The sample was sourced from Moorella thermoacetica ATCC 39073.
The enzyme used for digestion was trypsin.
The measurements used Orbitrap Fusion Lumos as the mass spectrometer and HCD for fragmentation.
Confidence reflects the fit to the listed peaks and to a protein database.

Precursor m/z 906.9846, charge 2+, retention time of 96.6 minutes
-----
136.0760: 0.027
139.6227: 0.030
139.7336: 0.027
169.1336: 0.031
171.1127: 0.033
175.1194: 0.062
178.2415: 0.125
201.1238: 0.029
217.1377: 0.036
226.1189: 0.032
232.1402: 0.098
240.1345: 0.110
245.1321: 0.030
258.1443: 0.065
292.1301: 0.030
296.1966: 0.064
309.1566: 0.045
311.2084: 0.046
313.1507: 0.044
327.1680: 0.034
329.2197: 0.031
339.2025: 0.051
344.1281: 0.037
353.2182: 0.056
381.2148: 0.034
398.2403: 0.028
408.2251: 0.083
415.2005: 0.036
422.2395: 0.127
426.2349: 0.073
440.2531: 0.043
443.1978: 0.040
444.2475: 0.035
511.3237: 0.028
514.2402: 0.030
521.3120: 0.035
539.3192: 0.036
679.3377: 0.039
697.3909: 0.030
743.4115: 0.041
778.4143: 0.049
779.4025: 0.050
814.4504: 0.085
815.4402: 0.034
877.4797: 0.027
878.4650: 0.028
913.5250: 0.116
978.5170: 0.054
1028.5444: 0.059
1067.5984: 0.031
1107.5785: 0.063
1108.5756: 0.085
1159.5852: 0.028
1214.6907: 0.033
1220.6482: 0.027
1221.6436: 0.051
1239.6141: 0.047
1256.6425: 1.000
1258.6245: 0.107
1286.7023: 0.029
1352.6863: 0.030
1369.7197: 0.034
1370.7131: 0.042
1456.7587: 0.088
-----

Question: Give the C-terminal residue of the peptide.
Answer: R, that is, arginine.

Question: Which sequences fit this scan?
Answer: LGSVSIPMDVAAQVVNGR (0.99)

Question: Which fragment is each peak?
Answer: y1 = 175.1194, y2 = 232.1402, y7 = 743.4115, y8 = 814.4504, y9 = 913.5250, y10 = 1028.5444, y11 = 1159.5852, y12 = 1256.6425, y13 = 1369.7197, y14 = 1456.7587, y15²⁺ = 778.4143, b2 = 171.1127, b3 = 258.1443, b5 = 444.2475, y12-NH3 = 1239.6141, y13-NH3 = 1352.6863, b3-H2O = 240.1345, b4-H2O = 339.2025, b5-H2O = 426.2349, b6-H2O = 539.3192, internal-SI = 201.1238, internal-PMD = 344.1281, internal-AQVV = 398.2403, internal-PMDV = 443.1978, y13 iso1 = 1370.7131

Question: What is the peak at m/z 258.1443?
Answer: Peak m/z 258.1443 -> b3: the first 3 residues (LGS), charge 1+.